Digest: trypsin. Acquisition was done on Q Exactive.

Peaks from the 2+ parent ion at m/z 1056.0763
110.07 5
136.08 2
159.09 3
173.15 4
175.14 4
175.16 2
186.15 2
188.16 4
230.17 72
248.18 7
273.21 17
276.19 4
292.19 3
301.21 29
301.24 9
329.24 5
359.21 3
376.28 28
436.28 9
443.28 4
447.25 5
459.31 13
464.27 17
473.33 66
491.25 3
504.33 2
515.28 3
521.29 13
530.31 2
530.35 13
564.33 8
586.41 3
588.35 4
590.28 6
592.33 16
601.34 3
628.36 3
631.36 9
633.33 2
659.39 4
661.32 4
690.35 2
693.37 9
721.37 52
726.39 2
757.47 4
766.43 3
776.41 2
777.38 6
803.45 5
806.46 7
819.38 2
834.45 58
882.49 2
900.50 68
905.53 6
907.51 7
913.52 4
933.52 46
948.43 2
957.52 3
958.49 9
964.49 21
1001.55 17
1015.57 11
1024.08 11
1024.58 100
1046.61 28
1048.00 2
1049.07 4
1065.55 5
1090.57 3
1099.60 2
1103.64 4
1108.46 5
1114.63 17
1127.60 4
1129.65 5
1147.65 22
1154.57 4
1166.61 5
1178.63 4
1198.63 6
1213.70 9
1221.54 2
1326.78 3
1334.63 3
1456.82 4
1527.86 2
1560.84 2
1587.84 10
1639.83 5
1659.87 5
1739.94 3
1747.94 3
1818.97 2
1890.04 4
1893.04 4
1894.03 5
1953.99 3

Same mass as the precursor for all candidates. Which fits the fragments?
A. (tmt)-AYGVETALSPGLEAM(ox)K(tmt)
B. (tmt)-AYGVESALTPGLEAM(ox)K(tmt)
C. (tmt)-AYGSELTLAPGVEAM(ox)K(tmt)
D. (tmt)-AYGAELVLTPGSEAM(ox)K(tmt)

(tmt)-AYGAELVLTPGSEAM(ox)K(tmt), option D. Matched b and y ions by option: 5 for A, 4 for B, 5 for C and 13 for D.

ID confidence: 0.98
Fragment annotation: 136.08 is imm Y | 230.17 is whole tag | 273.21 is a1 | 301.21 is b1 | 376.28 is y1 | 436.28 is a2 | 459.31 is y2-64 | 464.27 is b2 | 521.29 is b3 | 530.35 is y3-64 | 564.33 is a4 | 592.33 is b4 | 659.39 is y4-64 | 693.37 is a5 | 721.37 is b5 | 803.45 is y6-64 | 806.46 is a6 | 834.45 is b6 | 900.50 is y7-64 | 905.53 is a7 | 933.52 is b7 | 964.49 is y7 | 1001.55 is y8-64 | 1024.08 is p-64^2+ | 1046.61 is b8 | 1065.55 is y8 | 1114.63 is y9-64 | 1129.65 is b9-18 | 1147.65 is b9 | 1178.63 is y9 | 1213.70 is y10-64 | 1326.78 is y11-64